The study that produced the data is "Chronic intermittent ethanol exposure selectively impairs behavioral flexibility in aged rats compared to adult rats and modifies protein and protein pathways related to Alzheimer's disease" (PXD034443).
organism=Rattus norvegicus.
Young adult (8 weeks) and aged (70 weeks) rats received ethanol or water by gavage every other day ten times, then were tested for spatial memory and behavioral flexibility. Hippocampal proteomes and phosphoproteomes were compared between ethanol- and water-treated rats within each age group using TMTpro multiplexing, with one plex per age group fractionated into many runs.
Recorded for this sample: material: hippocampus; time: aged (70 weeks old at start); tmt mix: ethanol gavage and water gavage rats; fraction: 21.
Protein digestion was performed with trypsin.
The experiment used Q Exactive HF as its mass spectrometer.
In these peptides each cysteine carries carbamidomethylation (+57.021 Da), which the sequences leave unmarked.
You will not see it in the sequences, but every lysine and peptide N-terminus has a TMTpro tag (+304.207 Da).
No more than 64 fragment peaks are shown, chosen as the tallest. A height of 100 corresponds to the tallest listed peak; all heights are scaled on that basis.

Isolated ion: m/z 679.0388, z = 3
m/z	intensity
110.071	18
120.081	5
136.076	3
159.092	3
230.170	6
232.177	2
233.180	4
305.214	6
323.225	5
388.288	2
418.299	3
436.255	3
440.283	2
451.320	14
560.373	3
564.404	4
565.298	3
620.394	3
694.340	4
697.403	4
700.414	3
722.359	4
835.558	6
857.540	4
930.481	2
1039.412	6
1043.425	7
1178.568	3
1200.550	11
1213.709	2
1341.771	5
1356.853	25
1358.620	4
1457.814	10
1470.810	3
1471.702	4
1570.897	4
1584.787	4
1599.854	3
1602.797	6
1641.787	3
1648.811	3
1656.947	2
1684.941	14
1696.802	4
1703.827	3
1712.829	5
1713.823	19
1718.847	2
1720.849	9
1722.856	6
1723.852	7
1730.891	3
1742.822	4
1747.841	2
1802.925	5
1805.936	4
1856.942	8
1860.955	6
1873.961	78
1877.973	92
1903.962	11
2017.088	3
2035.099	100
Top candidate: MEEQGLADASLLK and a sodium ion in place of a proton (+21.982 Da), position not fixed by the fragments
Estimated confidence: possible
Other candidates: nothing close
Neutral mass: 2034.095 Da
Assigned peaks: 305.214 is tag ion, 436.255 is b1, 451.320 is y1, 564.404 is y2, 565.298 is b2, 694.340 is b3, 835.558 is y5, 1200.550 is b8, 1213.709 is y9, 1341.771 is y10, 1358.620 is b10, 1470.810 is y11, 1471.702 is b11, 1584.787 is b12, 1599.854 is y12, 2035.099 is precursor